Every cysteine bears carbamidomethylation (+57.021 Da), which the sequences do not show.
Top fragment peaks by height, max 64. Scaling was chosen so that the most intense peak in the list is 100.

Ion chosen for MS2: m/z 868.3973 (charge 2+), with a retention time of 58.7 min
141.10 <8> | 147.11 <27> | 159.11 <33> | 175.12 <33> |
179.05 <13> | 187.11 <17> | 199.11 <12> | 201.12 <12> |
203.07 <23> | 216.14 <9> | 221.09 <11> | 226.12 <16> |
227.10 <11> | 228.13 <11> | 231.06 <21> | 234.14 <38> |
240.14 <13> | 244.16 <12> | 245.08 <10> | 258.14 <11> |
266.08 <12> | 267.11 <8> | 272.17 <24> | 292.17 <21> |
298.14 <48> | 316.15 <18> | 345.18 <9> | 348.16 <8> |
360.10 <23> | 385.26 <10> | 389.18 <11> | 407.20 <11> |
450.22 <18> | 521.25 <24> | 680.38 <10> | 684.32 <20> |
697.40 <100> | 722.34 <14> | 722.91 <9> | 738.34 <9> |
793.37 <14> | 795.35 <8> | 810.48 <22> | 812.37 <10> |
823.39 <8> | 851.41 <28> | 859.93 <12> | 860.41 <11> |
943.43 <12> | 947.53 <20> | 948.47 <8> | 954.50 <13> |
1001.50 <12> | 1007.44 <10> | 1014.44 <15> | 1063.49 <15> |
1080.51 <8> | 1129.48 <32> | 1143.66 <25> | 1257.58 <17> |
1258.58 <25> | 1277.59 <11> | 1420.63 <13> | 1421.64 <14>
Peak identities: 147.11 is y(1), 203.07 is b(2), 216.14 is y(2)-H2O, 234.14 is y(2), 298.14 is b(3)-H2O, 316.15 is b(3), 345.18 is y(3)-H2O, 450.22 is y(4), 521.25 is y(5), 684.32 is y(6), 722.34 is b(6), 793.37 is b(7), 795.35 is b(14)++, 812.37 is y(7), 943.43 is y(8), 1014.44 is y(9), 1129.48 is y(10), 1257.58 is y(11), 1258.58 is y(11) 13C, 1420.63 is y(12), 1421.64 is y(12) 13C
Peptide matches:
1) DSLYKDAMQYASESK	0.99
PTMs: none
Formula: C74H114N18O28S
Theoretical neutral mass: 1734.7771 Da
Precursor error: +1.7 ppm
Backbone bonds with an ion: 12 of 14
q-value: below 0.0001
Residues whose order the peaks leave open: D1-S2, S12-E13

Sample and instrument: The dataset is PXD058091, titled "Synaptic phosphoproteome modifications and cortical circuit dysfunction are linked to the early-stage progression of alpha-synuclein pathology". The material is from Mus musculus. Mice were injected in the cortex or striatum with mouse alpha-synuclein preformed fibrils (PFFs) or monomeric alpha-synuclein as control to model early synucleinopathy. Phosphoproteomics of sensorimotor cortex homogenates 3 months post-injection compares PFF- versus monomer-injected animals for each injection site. Sample details: strain: C57; material: sensorimotor cortex homogenate; treatment: alpha-synuclein preformed fibrils; time: 3 months post-injection; extract: phosphopeptide enrichment (PolyMAC). Protease for the digest: trypsin. Fragmentation was carried out by HCD, with Orbitrap Fusion Lumos as the instrument.